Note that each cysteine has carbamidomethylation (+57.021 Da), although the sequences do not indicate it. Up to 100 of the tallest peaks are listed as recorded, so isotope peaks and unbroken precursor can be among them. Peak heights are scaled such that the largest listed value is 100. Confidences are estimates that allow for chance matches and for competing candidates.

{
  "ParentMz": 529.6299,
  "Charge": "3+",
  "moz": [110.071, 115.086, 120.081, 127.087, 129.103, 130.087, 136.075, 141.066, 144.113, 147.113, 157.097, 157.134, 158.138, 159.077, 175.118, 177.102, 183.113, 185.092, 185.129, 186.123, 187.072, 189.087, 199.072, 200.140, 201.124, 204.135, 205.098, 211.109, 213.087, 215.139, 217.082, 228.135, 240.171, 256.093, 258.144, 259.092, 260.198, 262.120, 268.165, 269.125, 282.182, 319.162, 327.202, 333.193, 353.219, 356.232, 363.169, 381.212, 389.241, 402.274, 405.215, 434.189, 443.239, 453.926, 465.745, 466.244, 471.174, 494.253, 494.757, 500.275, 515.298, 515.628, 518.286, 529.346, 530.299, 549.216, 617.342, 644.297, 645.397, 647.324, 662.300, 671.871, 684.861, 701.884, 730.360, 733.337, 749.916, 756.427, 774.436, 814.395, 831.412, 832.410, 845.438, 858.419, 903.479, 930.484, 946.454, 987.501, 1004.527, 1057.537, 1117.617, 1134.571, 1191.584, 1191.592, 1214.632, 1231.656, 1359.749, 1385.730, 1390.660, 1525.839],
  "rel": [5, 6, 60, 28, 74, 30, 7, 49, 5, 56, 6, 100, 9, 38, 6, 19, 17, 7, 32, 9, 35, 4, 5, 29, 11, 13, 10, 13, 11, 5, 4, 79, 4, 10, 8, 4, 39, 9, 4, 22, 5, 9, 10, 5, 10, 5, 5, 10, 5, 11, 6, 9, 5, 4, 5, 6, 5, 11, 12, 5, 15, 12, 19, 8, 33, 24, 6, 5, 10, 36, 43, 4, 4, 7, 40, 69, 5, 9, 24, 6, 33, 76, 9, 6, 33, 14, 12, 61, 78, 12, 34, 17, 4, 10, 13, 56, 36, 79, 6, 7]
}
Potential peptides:
1. ALK(carb)NLTEEDKAAIK: 0.90
Modifications: carbamylation on K3
Elemental formula: C68H119N19O24
Precursor mass error: +0.2 ppm
Backbone bonds with an ion: 10 of 13
Taxon: Enterobacter cloacae
Peak annotations: 147.113 is y1 | 260.198 is y2 | 402.274 is y4 | 645.397 is y6 | 774.436 is y7 | 903.479 is y8 | 1004.527 is y9 | 1117.617 is y10 | 1231.656 is y11 | 701.884 is y12++ | 185.129 is b2 | 356.232 is b3 | 129.103 is y1-H2O | 130.087 is y1-NH3 | 756.427 is y7-H2O | 443.239 is y8-H2O++ | 987.501 is y9-NH3 | 494.253 is y9-NH3++ | 1214.632 is y11-NH3 | 1385.730 is y12-NH3 | 749.916 is y13-NH3++ | 157.134 is a2 | 158.138 is a2 iso1 | 494.757 is y9-NH3++ iso1

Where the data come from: The sample is from Enterobacter cloacae. Conditions of this sample: strain: ATCC 23355; material: cell lysate; extract: streptavidin enrichment of click-labelled proteins. The proteins had been digested by trypsin. The spectra were recorded on Q Exactive Plus. Where isotope peaks gave a fragment's charge, it was converted to its singly charged m/z.